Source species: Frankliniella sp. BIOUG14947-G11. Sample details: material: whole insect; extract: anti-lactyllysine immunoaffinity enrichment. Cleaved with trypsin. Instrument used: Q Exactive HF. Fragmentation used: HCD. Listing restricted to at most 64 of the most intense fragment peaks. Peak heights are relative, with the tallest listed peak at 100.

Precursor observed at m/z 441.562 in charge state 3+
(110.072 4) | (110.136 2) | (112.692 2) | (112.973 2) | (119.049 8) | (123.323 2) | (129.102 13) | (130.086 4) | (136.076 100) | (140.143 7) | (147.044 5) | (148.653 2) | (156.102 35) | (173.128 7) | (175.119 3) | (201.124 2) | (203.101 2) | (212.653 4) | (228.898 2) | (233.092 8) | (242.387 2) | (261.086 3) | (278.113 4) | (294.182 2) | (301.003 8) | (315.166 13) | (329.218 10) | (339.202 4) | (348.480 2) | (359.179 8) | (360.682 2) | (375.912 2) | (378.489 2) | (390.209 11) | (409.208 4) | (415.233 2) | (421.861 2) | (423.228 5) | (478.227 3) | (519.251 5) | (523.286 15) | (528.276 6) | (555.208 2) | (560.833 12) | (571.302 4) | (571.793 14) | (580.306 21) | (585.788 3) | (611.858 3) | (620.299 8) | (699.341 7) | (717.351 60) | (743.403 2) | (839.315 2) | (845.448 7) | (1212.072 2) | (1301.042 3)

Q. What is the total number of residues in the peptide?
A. The peptide is 10 residues long.

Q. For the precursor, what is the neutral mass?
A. It is 1321.664 Da, since (m/z − 1.00728) × 3 gives that value.

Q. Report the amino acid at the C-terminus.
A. Arginine (R)

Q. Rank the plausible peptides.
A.
- YNK[Lactyl]KPTETNR - 90%

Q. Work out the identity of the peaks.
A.
175.119	y_1
390.209	y_3
519.251	y_4
620.299	y_5
717.351	y_6
359.179	y_6 2+
845.448	y_7
423.228	y_7 2+
523.286	y_8 2+
580.306	y_9 2+
278.113	b_2
478.227	b_3
699.341	y_6-H2O
571.302	y_9-H2O 2+
571.793	y_9-NH3 2+
261.086	b_2-NH3
315.166	internal NK[Lactyl]
329.218	internal K[Lactyl]K
136.076	Y immonium

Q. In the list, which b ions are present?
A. b2 and b3.